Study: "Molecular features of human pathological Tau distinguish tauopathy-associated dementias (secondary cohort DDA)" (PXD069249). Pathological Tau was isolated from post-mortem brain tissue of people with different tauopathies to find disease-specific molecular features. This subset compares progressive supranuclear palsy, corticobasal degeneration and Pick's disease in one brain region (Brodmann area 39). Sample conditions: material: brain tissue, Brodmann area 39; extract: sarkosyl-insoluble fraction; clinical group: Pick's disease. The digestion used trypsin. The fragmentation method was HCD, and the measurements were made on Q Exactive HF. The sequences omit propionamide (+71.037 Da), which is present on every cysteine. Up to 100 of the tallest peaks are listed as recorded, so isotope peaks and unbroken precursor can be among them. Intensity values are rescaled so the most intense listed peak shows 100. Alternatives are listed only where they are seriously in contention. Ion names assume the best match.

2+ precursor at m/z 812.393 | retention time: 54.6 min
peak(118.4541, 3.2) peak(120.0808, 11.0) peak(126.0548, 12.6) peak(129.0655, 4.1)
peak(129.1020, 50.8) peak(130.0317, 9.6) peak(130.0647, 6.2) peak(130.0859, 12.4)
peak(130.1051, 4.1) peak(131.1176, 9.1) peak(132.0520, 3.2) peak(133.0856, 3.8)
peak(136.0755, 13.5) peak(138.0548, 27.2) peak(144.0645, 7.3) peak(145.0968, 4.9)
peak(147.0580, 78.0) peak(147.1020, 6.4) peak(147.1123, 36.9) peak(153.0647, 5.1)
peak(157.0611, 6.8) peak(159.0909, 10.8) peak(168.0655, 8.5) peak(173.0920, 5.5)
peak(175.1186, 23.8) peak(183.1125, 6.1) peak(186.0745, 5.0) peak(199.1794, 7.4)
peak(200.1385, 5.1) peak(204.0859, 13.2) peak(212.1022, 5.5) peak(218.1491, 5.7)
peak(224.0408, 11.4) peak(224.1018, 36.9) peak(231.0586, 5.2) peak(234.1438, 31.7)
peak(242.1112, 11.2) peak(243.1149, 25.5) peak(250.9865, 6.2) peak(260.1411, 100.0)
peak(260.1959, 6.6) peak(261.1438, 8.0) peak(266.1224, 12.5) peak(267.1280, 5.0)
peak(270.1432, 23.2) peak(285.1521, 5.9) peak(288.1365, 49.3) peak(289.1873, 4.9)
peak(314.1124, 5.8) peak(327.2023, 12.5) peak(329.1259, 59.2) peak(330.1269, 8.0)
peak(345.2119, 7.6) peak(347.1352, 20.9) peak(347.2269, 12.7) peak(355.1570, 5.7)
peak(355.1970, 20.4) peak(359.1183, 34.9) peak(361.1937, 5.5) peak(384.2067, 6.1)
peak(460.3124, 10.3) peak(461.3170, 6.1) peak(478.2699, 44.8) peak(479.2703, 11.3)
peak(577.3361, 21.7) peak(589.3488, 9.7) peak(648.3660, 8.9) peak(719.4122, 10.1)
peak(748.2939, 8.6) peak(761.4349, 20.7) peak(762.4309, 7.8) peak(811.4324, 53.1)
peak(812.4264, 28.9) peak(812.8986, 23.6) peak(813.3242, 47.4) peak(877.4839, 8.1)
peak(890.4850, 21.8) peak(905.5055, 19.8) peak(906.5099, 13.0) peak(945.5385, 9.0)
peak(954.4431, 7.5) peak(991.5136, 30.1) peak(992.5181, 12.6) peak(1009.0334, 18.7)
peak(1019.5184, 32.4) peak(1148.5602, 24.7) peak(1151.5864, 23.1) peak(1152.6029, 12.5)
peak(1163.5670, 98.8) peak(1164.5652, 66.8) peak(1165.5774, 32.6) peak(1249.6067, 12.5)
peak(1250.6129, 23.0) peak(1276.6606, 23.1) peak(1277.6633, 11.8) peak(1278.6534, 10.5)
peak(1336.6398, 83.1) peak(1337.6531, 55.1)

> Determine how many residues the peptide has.
It contains 14 residues.

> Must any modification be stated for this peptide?
No, none.

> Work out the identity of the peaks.
147.1123 (y1), 234.1438 (y2), 347.2269 (y3), 460.3124 (y4), 589.3488 (y5), 761.4349 (y7), 890.4850 (y8), 1019.5184 (y9), 1148.5602 (y10), 1249.6067 (y11), 1336.6398 (y12), 288.1365 (b2), 129.1020 (y1-H2O), 130.0859 (y1-NH3), 260.1411 (a2), 261.1438 (a2 isotope), 461.3170 (y4 isotope), 1337.6531 (y12 isotope)

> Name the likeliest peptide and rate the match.
LCSTEEETAELLSK
Match confidence: secure, 99%

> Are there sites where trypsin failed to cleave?
No site was missed.

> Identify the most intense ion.
The peak at m/z 260.1411 comes from a2, that is, the first 2 residues (LC), charge 1+, minus CO.

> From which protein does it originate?
Inositol polyphosphate 1-phosphatase (INPP1, P49441), residues 96 to 109.

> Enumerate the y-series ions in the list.
y1, y2, y3, y4, y5, y7, y8, y9, y10, y11 and y12.